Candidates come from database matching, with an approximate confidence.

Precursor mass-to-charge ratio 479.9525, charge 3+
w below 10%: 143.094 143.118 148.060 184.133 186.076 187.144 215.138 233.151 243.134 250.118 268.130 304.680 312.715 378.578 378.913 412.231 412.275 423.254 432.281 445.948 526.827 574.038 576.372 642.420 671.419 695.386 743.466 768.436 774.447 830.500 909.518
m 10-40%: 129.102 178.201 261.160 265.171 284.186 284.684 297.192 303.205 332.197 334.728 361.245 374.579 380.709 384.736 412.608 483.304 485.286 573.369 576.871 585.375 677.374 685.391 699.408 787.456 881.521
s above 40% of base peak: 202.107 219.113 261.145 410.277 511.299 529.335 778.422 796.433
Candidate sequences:
1. ARPSVPSTLPAKLT, firm
Calculated monoisotopic mass: 1436.8351 Da | Precursor mass error: +0.4 ppm | Explained intensity: 44% | Backbone bonds with an ion: 9 of 13 | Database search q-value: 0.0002 | Source protein: ATP synthase F1 complex delta/epsilon subunit N-terminal domain-containing protein (LOC112281915, A0A2K1KQR0) | Residues: 65-78 | Protein's organism: Physcomitrium patens | Precursor neutral mass: 1436.836 Da | Residues whose order the peaks leave open: A1-S4, L13-T14
Peak identities: y(2)-H2O 215.138; y(2) 233.151; y(5)(2+) 265.171; PAK internal 297.192; b(6)(2+) 304.680; y(3) 361.245; LPAK internal 410.277; b(4) 412.231; y(4) 432.281; a(5) 483.304; b(5) 511.299; y(5) 529.335; y(6) 642.420; b(7)-H2O 677.374; b(7) 695.386; y(7) 743.466; a(8) 768.436; b(8)-H2O 778.422; b(8) 796.433; y(8) 830.500; a(9) 881.521; b(9) 909.518

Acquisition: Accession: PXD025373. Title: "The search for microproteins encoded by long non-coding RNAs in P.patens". The sample analysed here came from Physcomitrium patens. Conditions of this sample: material: gametophore; extract: endogenous peptides. The peptides went into the measurement without being digested by a protease. Spectra were acquired by HCD fragmentation; the instrument was Q Exactive HF.